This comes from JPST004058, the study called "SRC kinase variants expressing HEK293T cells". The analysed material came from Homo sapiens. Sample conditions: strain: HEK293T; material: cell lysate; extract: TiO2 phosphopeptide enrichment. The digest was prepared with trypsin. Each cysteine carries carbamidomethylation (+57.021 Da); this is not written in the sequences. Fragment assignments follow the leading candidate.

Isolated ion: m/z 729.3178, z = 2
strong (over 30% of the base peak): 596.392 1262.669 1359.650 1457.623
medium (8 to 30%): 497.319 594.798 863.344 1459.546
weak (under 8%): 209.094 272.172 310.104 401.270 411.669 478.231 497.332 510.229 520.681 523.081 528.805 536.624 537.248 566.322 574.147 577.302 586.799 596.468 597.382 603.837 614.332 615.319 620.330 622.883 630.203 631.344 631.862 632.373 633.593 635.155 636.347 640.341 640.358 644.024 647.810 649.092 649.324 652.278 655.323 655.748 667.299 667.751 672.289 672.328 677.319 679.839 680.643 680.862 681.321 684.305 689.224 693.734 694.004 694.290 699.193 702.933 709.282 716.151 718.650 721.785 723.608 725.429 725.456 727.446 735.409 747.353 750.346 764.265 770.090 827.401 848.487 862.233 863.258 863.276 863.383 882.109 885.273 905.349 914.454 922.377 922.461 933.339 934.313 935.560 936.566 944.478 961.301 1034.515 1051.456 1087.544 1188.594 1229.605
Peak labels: parent (1457.623), y5 (596.392), y4 (497.319), b8-H3PO4 (863.344), b7-H3PO4 (764.265), b7 (862.233), y6 (725.429), b8 (961.301), y2 (272.172), y8 (935.560)
Possible identities:
1) MGS[Phospho]S[Phospho]PLEVPKPR [probable, 90%]
Mods: phosphorylation on S3 and phosphorylation on S4 | Elemental formula: C56H98N16O23P2S | Calculated mass: 1456.6187 Da | Explained intensity: 26% | Bond coverage: 5 of 11 | Protein: Phosphatidylinositol-3,5-bisphosphate 3-phosphatase MTMR14 (MTMR14, Q8NCE2) | Taxon: Homo sapiens